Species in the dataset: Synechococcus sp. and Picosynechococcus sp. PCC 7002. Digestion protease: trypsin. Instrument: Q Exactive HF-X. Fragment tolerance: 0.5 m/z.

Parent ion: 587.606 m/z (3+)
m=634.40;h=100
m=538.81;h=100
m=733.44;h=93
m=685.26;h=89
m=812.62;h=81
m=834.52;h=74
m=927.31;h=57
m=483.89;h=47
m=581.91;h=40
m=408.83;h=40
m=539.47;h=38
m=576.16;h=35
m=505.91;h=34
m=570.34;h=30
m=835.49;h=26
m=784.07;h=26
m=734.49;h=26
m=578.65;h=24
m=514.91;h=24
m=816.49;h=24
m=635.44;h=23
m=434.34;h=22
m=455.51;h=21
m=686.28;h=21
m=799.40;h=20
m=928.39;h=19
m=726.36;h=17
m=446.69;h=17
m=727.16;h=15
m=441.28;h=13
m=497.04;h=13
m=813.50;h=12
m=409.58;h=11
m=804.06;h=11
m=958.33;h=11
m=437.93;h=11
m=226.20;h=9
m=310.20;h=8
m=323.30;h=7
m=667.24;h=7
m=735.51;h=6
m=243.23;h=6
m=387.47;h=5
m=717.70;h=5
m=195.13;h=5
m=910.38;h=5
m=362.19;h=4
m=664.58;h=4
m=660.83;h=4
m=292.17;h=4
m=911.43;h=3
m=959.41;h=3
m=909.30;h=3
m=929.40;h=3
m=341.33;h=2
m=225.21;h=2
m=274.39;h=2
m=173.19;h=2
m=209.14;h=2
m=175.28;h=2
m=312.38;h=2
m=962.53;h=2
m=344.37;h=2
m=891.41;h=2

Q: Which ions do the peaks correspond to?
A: y3+ 434.34 | y5+ 634.40 | y6+ 733.44 | y7+ 834.52 | y8+ 962.53 | y9++ 538.81 | y11++ 660.83 | y12++ 726.36 | y13++ 784.07 | y14++ 812.62 | b2+ 195.13 | b3+ 310.20 | b5+ 570.34 | b6+ 685.26 | b7+ 799.40 | b8+ 927.31 | b9++ 514.91 | b12++ 664.58 | y7-H2O+ 816.49 | b3-H2O+ 292.17 | b6-H2O+ 667.24 | b8-NH3+ 910.38 | b9-H2O++ 505.91 | b4+ or y11+++ 441.28 | precursor-H2O+++ 581.91 | y5+ iso1 635.44 | b6+ iso1 686.28 | y6+ iso1 734.49 | y7+ iso1 835.49 | b8-NH3+ iso1 911.43 | b8+ iso1 928.39

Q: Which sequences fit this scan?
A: HGDMEDNKTVSLC[+57.0215]VR (0.99)

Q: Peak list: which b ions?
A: b2, b3, b5, b6, b7, b8, b9 and b12.

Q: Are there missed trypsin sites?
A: Yes, 1: after K8.

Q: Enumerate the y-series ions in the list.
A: y3, y5, y6, y7, y8, y9, y11, y12, y13 and y14.